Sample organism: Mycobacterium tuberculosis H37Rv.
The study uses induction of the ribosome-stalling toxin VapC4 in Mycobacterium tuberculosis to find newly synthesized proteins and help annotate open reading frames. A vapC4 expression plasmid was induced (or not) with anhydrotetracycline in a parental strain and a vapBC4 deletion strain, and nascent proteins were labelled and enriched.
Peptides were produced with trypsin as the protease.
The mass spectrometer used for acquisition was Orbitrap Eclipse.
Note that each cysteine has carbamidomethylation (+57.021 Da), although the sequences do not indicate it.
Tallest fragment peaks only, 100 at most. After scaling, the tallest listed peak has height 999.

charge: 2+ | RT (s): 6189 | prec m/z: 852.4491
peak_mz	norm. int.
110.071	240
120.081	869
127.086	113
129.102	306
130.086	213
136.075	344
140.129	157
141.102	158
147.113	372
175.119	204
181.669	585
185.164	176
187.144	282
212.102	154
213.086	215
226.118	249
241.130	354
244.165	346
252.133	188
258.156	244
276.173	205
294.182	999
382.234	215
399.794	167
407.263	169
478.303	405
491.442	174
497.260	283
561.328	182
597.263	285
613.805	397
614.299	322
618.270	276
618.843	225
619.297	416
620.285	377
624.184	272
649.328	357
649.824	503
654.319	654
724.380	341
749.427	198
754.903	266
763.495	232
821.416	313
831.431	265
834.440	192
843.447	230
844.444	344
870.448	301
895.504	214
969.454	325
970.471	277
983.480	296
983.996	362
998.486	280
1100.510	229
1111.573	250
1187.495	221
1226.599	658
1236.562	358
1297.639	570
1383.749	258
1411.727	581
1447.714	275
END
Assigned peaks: 147.113 -> y1 +K, 294.182 -> y2 +F, 407.263 -> y3 +L, 478.303 -> y4 +A, 258.156 -> b2 +TR, 654.319 -> b6, 998.486 -> b10, 1111.573 -> b11 +L, 1226.599 -> b12 +D, 613.805 -> b12^2+, 1297.639 -> b13 +A, 649.328 -> b13^2+, 129.102 -> y1-H2O, 130.086 -> y1-NH3, 276.173 -> y2-H2O, 241.130 -> b2-NH3, 843.447 -> prec-H2O^2+, 120.081 -> imm. F, 649.824 -> b13^2+ M+1
Matches:
#1 TRPPSDGSSLLDALFK | 99%
Modified residues: none; Elemental formula: C75H122N20O25; Monoisotopic mass: 1702.8890 Da; Mass error: -3.1 ppm; Explained intensity: 39%; Cleavages seen: 8 of 15; Source protein: Probable diacyglycerol O-acyltransferase tgs2 (tgs2, P9WKC7); Protein's organism: Mycobacterium tuberculosis; Neutral mass: 1702.884 Da; Order not fixed by the main ion series: T1-R2, P3-D6, G7-L10